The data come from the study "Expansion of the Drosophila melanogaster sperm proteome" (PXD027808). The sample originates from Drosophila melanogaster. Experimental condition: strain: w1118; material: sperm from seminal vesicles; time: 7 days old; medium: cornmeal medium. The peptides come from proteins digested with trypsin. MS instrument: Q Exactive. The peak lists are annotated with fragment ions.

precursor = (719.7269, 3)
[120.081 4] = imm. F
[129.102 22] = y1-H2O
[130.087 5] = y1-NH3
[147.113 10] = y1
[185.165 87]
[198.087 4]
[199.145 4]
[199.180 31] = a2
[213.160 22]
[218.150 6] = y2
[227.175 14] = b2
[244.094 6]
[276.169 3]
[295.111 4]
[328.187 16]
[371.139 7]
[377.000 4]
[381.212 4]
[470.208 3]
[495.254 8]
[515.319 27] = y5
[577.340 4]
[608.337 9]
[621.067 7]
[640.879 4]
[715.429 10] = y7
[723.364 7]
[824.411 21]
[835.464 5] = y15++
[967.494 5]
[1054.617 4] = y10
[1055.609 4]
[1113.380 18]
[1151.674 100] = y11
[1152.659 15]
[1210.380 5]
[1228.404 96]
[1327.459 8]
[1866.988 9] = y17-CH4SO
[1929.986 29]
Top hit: LLNM[Oxidation]DQFKPPELTVPSLAK
Estimated probability: 90%
Modified residues: oxidation on M4; Chemical formula: C98H161N23O29S; Error: +1.7 ppm; Explained intensity: 38%; Cleavages seen: 8 of 18; Protein match: Cilia- and flagella-associated protein 43 (Dmel\CG17687, Q9VU57); Species: Drosophila melanogaster; Observed mass: 2156.159 Da